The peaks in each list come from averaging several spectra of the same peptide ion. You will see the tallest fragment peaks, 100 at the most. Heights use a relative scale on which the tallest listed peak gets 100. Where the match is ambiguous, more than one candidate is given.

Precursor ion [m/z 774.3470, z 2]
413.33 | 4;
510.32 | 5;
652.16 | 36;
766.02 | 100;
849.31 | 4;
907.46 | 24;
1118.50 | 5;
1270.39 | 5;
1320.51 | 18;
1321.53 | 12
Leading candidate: NLGQNNNEGNTNMK
Assignment confidence: 0.90
Could also be: -
Chemical formula: C59H98N22O25S
Calculated monoisotopic mass: 1546.6794 Da
From protein: Uncharacterized protein MAL13P1.336 (MAL13P1.336, Q8ID39)
Location: 463-476
Organism: Plasmodium falciparum
Order not fixed by the main ion series: N1-L2, G3-Q4, N7-N12, M13-K14
What each peak is:
  907.46 y8
  1320.51 y12
  413.33 b4
  1270.39 b12
  1118.50 y10-NH3
  652.16 y12-H2O 2+
  510.32 b5-NH3
  1321.53 y12 iso1

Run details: The sample was taken from Plasmodium falciparum. The fragmentation method was CID. MS2 resolution: low (0.5 m/z tolerance).